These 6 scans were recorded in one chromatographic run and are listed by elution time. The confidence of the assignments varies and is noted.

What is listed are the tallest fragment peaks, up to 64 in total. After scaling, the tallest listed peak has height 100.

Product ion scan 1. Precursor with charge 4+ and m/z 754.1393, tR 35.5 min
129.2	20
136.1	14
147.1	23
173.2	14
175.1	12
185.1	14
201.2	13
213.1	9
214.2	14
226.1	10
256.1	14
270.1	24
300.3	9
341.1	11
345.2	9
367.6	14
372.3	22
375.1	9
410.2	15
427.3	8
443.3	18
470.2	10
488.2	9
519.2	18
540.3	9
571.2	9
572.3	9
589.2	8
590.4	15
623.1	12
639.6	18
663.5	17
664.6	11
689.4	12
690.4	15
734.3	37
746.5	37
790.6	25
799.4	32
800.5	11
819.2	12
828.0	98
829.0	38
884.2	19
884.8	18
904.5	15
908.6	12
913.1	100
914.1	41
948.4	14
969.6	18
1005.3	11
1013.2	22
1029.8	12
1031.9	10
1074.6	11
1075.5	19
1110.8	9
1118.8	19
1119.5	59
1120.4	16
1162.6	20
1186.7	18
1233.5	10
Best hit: SSLSASLEPDSLGLGSANSSQDSLHKAPKK at M+2 [99%]
Marked peaks:
y(1)	147.1
b(2)	175.1
b(3)-H2O	270.1
y(3)	372.3
b(4)	375.1
y(4)	443.3
y(5)	571.2
y(12)²⁺	663.5
y(6)-H2O	690.4
y(22)³⁺	746.5
y(15)²⁺	799.4
y(16)²⁺	828.0
y(17)²⁺	884.8
y(8)	908.6
y(18)²⁺	913.1
y(19)²⁺ or b(10)-H2O	969.6
y(20)²⁺	1013.2
b(11)	1074.6
y(22)²⁺	1119.5

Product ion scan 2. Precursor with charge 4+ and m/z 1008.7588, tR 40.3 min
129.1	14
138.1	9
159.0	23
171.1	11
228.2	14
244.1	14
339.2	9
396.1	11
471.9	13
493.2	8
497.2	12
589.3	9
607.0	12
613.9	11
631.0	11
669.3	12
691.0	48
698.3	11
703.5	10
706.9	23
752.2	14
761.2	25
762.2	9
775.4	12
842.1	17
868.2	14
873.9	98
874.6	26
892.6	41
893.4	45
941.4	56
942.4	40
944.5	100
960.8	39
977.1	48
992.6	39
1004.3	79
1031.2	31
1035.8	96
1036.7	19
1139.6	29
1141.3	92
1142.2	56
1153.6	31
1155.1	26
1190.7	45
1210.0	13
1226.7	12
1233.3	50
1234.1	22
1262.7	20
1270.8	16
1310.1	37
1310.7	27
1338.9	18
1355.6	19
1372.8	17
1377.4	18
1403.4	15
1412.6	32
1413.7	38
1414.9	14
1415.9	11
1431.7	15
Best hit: GAVIRQNSDPTSEGPGPSPNPPSWVRPDNEAPPKVPQR at M+1 [85%]
Marked peaks:
b(2)	129.1
imm W	159.0
b(3)	228.2
b(5)	497.2
b(12)²⁺	613.9
b(14)²⁺	706.9
y(20)³⁺	761.2
y(24)³⁺	873.9
y(8)-H2O	874.6
y(8)	892.6
b(9)	941.4
b(9)+i	942.4
y(29)³⁺	1031.2
y(18)²⁺	1035.8
b(11)	1139.6
y(20)²⁺	1141.3
b(12)	1226.7
y(22)²⁺	1233.3
y(24)²⁺	1310.1
y(25)²⁺	1338.9
b(13)	1355.6
y(26)²⁺	1403.4
b(14)	1412.6

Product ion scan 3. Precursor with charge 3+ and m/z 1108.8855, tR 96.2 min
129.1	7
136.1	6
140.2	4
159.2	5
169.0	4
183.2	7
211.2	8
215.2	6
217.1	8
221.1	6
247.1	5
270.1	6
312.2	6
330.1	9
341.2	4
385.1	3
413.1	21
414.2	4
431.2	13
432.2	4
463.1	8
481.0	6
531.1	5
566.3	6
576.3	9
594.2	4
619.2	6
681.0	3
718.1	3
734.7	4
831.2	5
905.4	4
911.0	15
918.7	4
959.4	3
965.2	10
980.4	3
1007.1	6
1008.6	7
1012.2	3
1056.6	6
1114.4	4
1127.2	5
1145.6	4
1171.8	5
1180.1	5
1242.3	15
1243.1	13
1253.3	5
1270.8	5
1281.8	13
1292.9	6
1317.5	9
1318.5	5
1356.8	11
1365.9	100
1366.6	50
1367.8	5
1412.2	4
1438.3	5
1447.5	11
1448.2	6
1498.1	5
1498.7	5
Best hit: TDITYPAGFMDVISIDKTGEN[Deamidated]FRLIYDTK [20%] / TDITYPAGFMDVISIDKTGENFRLIYDTK at M+1 [5%] / TDITYPAGFMDVISIDKTGENFR[Deamidated]LIYDTK [5%]
Marked peaks, taking the likeliest candidate:
y(1)-H2O	129.1
imm Y	136.1
b(2)	217.1
b(3)-H2O	312.2
b(3)	330.1
b(4)-H2O	413.1
b(4)-H2O+i	414.2
b(4)	431.2
b(4)+i	432.2
b(5)-H2O	576.3
b(5)	594.2
y(20)²⁺	1180.1
y(10)-H2O or y(22)²⁺	1281.8
y(23)²⁺	1317.5
y(11)	1356.8
y(24)²⁺	1365.9
y(25)²⁺	1447.5

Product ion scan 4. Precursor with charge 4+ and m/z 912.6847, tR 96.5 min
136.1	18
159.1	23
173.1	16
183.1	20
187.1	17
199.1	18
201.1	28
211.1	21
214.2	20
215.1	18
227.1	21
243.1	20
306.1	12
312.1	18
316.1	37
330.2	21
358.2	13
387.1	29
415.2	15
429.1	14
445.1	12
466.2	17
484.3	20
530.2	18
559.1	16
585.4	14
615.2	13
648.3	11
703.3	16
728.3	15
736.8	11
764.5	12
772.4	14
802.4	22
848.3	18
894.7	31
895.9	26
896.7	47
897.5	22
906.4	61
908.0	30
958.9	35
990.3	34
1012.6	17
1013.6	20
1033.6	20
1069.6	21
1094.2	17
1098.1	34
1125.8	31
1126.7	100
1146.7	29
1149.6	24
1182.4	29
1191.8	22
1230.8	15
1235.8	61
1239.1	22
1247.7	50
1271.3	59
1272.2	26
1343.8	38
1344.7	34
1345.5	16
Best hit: AEDVDLEWFASSTQSYVLRDLDDTSVVEDGRK at M+2 [98%]
Marked peaks:
imm Y	136.1
imm W	159.1
a(2)	173.1
b(2)-H2O	183.1
b(2)	201.1
b(3)	316.1
b(4)	415.2
b(5)	530.2
y(6)	703.3
b(7)	772.4
y(7)	802.4
b(16)-H2O²⁺	906.4
precursor-H2O⁴⁺	908.0
y(25)³⁺	958.9
y(9) or y(17)²⁺	990.3
b(18)-H2O²⁺	1012.6
y(19)²⁺	1098.1
y(30)³⁺	1149.6
y(22)²⁺	1235.8
y(23)²⁺ or b(22)²⁺	1271.3

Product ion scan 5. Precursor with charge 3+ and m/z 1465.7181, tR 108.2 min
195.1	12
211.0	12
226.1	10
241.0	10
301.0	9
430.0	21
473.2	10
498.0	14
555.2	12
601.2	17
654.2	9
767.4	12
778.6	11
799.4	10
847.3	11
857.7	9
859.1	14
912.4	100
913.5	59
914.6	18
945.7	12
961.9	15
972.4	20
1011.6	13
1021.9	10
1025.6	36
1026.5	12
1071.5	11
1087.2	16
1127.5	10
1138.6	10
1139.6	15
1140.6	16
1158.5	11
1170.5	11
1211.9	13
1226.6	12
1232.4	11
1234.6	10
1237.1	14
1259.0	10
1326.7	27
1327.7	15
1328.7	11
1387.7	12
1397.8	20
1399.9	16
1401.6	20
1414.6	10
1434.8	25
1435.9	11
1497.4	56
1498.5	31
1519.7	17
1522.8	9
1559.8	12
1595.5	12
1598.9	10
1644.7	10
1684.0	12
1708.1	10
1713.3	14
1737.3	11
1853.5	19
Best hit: DGQELSNDLDAQDPPEDMKQDQDIQAVATSLLPLTQANLR at M+2 [90%]
Marked peaks:
b(3)	301.0
b(4)	430.0
y(4)	473.2
y(5)	601.2
b(8)	859.1
y(8)	912.4
y(8)+i	913.5
b(9)	972.4
y(9)	1025.6
y(9)+i	1026.5
b(10)	1087.2
y(10)	1138.6
b(11)	1158.5
b(22)-H2O²⁺	1226.6
y(12)	1326.7
y(12)+i	1327.7
y(13)	1397.8
y(25)²⁺	1399.9
b(13)	1401.6
b(15)	1595.5

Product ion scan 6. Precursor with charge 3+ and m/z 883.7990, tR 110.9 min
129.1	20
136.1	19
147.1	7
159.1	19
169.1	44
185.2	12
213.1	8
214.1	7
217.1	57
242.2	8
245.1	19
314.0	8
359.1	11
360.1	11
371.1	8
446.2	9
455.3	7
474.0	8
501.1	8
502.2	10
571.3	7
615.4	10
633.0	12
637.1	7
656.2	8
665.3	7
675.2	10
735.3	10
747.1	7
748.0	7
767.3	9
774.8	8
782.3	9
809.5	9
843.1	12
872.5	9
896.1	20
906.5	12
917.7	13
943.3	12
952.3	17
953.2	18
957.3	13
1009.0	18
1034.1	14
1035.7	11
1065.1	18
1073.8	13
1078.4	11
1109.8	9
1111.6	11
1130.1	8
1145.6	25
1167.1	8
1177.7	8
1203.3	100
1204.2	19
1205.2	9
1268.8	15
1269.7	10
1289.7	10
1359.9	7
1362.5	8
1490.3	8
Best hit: LMDGSEILSLLESARKPTEFIGGVS [99%]
Marked peaks:
a(2)	217.1
b(2)	245.1
b(3)	360.1
b(6)	633.0
y(13)²⁺	675.2
y(8)	809.5
b(16)²⁺	872.5
y(17)²⁺	896.1
y(9)	906.5
y(18)²⁺	952.3
y(19)²⁺	1009.0
y(20)²⁺	1073.8
b(20)²⁺	1109.8
y(22)²⁺	1145.6
y(23)²⁺	1203.3
y(24)²⁺	1268.8

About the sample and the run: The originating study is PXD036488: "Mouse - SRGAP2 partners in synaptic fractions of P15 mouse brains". Species of origin: Mus musculus. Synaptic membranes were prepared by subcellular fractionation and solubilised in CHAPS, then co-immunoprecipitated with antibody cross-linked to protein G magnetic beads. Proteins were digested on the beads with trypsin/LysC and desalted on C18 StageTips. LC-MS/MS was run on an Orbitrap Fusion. Proteins were cut into peptides with trypsin. Spectra from Orbitrap Fusion, fragmentation method HCD. Expect fragment mass errors of up to 0.5 m/z.